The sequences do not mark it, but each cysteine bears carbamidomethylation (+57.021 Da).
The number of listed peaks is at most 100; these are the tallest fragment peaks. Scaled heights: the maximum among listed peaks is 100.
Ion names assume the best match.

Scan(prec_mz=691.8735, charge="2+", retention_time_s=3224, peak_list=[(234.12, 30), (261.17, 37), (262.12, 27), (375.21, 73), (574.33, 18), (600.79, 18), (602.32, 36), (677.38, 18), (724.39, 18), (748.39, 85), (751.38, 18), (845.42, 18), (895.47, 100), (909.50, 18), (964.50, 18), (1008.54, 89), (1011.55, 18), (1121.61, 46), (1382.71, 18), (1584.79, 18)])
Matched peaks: 234.12 a2; 262.12 b2; 375.21 b3; 574.33 y5; 748.39 y7; 895.47 y8; 1008.54 y9; 1121.61 y10
Proposed peptides:
1. NFLLFSSQTAVR, 90%
Modified residues: none
Elemental formula: C63H99N17O18
Theoretical neutral mass: 1381.7354 Da
Share of listed intensity explained: 65%
Cleavages seen: 5 of 11
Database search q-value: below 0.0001
Protein: Low-density lipoprotein receptor-related protein 2 (Lrp2, A2ARV4)
Protein positions: 708-719
Measured neutral mass: 1381.732 Da

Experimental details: Organism: Mus musculus. The sample: material: kidney. Digest: trypsin. Spectrometer: TripleTOF 5600.